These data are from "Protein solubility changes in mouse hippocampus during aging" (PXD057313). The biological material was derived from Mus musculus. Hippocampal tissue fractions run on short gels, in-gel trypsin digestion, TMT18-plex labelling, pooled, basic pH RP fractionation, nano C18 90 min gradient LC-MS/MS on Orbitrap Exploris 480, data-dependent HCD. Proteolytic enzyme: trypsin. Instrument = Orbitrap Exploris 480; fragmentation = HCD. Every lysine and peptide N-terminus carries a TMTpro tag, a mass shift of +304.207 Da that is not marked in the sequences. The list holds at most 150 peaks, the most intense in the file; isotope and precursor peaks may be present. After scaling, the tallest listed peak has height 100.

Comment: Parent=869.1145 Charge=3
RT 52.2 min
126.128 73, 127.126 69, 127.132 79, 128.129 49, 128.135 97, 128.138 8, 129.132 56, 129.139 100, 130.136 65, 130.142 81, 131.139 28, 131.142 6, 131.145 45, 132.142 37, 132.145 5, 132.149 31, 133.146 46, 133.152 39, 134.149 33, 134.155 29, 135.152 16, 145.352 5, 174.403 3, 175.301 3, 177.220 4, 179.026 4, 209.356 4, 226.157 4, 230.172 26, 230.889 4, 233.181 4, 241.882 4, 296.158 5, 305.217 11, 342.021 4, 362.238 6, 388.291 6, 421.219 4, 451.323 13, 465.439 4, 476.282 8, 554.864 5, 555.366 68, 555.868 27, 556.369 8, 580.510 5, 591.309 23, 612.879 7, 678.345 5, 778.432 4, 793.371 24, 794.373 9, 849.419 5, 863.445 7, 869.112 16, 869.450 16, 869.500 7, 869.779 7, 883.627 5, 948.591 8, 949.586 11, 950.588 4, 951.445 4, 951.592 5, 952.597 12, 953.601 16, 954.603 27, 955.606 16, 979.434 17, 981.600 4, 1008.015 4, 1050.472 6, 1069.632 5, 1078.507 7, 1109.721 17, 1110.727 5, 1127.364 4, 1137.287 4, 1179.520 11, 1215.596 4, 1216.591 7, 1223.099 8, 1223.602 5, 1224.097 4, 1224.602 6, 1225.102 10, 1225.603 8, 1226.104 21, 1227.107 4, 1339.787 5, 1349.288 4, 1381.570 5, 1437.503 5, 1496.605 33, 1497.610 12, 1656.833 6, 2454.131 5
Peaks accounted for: 126.13 -> reporter, 127.13 -> reporter, 127.13 -> reporter, 128.13 -> reporter, 128.14 -> reporter, 128.14 -> reporter, 129.13 -> reporter, 129.14 -> reporter, 130.14 -> reporter, 130.14 -> reporter, 131.14 -> reporter, 131.14 -> reporter, 131.15 -> reporter, 132.14 -> reporter, 132.15 -> reporter, 132.15 -> reporter, 133.15 -> reporter, 133.15 -> reporter, 134.15 -> reporter, 134.16 -> reporter, 135.15 -> reporter, 305.22 -> whole tag, 362.24 -> b1, 451.32 -> y1, 476.28 -> b2, 555.37 -> y4++, 555.87 -> y4++ M+1, 556.37 -> y4++ M+2, 591.31 -> b3, 612.88 -> y5++, 678.35 -> b4, 778.43 -> y8++, 793.37 -> b5, 794.37 -> b5 M+1, 869.11 -> precursor+++, 869.45 -> precursor+++ M+1, 869.78 -> precursor+++ M+2, 883.63 -> y2, 951.45 -> a7, 979.43 -> b7, 1008.02 -> y13++, 1050.47 -> b8, 1109.72 -> y4, 1110.73 -> y4 M+1, 1179.52 -> b9, 1339.79 -> y6, 1381.57 -> b11, 1496.61 -> b12, 1497.61 -> b12 M+1
Proposed peptide: GNDSDGEAESDDPEKK
ID confidence: 99%
Molecular formula: C89[13C]21H176N22[15N]6O43
Matched intensity: 80%
Cleavages seen: 13 of 15
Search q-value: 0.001
Precursor neutral mass: 2604.322 Da
Order taken from the database: G6-E7, P13-E14